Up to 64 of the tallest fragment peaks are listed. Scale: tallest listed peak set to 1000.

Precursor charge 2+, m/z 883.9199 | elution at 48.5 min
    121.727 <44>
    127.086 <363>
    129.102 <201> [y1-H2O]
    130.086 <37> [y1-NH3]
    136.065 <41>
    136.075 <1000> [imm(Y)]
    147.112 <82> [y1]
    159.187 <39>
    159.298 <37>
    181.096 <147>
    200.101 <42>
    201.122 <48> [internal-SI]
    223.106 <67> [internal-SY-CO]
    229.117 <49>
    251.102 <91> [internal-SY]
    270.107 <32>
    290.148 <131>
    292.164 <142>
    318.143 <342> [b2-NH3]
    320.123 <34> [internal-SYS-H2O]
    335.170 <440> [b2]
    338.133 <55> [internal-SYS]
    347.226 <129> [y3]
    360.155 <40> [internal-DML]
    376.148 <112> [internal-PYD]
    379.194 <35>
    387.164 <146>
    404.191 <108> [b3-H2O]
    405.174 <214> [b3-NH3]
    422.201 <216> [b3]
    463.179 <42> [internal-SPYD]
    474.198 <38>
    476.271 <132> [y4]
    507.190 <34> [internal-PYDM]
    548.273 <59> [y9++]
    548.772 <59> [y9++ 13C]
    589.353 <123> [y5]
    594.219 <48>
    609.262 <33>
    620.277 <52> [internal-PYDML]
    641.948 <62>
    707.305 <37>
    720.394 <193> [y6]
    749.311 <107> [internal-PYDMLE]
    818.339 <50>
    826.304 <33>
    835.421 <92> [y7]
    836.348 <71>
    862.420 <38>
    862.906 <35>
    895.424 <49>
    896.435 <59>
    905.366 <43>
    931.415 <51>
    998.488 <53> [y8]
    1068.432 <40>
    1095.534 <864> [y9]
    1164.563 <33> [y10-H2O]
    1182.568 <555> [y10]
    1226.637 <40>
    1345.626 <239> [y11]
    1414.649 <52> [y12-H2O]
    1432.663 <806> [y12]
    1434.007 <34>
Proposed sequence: YK(carb)SYSPYDMLESIK
Match confidence: high, 90%
Competing matches: none
Modifications: carbamylation on K2
Calculated monoisotopic mass: 1765.8233 Da
Error: +1.1 ppm
Observed mass: 1765.825 Da

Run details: organism=Canis lupus lupus. The study tests whether an injectable silk fibroin hydrogel containing magnetic nanohydroxyapatite and/or osteogenic growth peptide promotes osteogenic differentiation of canine periodontal ligament stem cells. Proteomics of cells cultured with the different hydrogel formulations was used to identify the signalling pathways involved. Sample conditions: material: periodontal ligament stem cells. Proteins were cut into peptides with trypsin. Instrument | Q Exactive.